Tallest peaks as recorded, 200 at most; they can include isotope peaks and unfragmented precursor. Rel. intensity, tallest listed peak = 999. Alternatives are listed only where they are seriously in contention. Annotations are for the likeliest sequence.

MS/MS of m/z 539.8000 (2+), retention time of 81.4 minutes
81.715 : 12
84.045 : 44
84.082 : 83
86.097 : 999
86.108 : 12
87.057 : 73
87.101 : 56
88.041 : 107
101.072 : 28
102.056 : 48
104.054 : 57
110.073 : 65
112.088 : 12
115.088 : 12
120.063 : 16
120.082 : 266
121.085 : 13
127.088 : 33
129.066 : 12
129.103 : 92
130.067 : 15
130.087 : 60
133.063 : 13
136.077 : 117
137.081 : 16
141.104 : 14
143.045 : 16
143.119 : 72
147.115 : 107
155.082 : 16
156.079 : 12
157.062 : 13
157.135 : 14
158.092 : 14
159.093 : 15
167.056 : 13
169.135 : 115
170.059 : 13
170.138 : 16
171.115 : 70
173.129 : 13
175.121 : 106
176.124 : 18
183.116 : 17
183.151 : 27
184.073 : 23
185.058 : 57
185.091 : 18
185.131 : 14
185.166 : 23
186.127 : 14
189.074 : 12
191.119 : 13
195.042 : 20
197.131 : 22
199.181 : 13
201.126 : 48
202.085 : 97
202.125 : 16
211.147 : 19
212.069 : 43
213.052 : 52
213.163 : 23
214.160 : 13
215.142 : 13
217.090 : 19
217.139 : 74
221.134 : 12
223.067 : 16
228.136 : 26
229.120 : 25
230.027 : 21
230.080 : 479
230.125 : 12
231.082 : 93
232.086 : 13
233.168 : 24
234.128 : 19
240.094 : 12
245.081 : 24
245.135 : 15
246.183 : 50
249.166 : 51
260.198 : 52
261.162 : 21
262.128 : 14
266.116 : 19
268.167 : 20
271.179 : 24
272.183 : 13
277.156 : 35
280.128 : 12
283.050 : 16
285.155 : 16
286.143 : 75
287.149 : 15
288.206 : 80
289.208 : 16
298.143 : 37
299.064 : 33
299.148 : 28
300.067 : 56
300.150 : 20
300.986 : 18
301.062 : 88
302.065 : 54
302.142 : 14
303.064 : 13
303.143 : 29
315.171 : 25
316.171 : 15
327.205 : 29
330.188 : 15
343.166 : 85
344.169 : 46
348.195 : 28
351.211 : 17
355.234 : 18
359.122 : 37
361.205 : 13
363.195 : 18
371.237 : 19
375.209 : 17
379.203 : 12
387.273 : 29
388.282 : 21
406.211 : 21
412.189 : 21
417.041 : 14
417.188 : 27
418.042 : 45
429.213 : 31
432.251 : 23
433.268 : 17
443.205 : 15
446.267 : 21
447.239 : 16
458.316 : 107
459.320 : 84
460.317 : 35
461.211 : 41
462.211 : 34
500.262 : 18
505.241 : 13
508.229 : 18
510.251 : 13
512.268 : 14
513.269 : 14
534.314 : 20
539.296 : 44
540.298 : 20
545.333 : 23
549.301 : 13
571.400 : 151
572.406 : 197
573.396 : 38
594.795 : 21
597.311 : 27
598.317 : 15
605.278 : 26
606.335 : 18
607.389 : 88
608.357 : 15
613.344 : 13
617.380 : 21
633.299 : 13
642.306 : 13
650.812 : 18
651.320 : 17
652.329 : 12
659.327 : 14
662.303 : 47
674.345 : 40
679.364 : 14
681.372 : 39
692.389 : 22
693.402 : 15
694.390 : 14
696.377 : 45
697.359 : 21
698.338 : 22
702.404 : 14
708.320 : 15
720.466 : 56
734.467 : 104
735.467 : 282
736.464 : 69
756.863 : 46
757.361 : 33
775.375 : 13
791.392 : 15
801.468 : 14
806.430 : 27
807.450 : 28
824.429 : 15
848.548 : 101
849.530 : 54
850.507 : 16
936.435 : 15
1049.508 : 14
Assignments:
| m/z | ion |
|---|---|
| 147.115 | y1 +K |
| 260.198 | y2 +L |
| 460.317 | y4 +SI |
| 607.389 | y5 +F |
| 720.466 | y6 +I |
| 849.530 | y7 +E |
| 230.080 | b2 +ND |
| 359.122 | b3 +E |
| 129.103 | y1-H2O |
| 130.087 | y1-NH3 |
| 212.069 | b2-H2O |
| 213.052 | b2-NH3 |
| 87.057 | a1 |
| 202.085 | a2 |
| 348.195 | internal IFS |
| 84.045 | immonium E-H2O |
| 84.082 | immonium K-NH3 |
| 86.097 | immonium L/I |
| 88.041 | immonium D |
| 102.056 | immonium E |
| 120.082 | immonium F |
| 87.101 | immonium L/I iso1 |
| 121.085 | immonium F iso1 |
| 231.082 | b2 iso1 |
| 232.086 | b2 iso2 |
Best hit: NDEIFSILK (0.99)
Mods: none
Molecular formula: C49H79N11O16
Theoretical neutral mass: 1077.5706 Da
Error: +13.7 ppm
Backbone bonds with an ion: 6 of 8
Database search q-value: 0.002
Source protein: Nuclear cap-binding protein subunit 1 (NCBP1, Q09161)
Location: 514-522
Peptide ends: one end was not made by the enzyme
Residues the ladder does not order: N1-D2, S6-I7

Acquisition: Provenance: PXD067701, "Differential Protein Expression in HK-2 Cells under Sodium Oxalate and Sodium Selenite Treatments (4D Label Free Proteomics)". Source species: Homo sapiens. The sample: strain: HK-2; material: cells. Enzymatic digestion was performed using trypsin. Recorded with HCD fragmentation (instrument: Q Exactive).